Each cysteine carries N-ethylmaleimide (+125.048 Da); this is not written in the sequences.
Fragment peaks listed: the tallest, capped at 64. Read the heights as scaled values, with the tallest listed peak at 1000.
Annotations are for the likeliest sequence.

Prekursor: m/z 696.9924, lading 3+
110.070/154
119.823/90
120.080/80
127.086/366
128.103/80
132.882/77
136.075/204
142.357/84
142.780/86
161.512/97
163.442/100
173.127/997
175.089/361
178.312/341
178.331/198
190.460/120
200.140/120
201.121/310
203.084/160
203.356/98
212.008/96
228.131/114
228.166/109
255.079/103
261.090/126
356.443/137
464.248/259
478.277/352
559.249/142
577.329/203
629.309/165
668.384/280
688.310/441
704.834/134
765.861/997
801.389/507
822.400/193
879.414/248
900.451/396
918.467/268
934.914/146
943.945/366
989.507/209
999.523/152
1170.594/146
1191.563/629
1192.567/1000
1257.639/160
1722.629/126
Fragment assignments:
- 688.31: y_5
- 801.39: y_6
- 900.45: y_7
- 999.52: y_8
- 1170.59: y_10
- 1257.64: y_11
- 629.31: y_11^2
- 765.86: y_14^2
- 822.40: y_15^2
- 879.41: y_16^2
- 943.95: y_17^2
- 203.08: b_2
- 559.25: b_5
- 175.09: a_2
- 110.07: imm H
Rank 1: AMENLGDTSGNVVLGW[Dioxidation]HEK, fairly high, 85%
Chemical formula: C88H137N25O32S
Mass error: -1.4 ppm
Share of listed intensity explained: 37%
Cleavages seen: 10 of 18
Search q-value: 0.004
Neutral mass: 2087.955 Da

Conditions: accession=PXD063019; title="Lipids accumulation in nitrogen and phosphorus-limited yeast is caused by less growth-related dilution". Species listed for the study: Yarrowia lipolytica and Rhodotorula toruloides. Sample conditions: strain: IFO0880; material: cells; method: label-free data-dependent acquisition, Orbitrap Fusion Lumos. Proteins were proteolysed with trypsin. Ion dissociation was performed by HCD.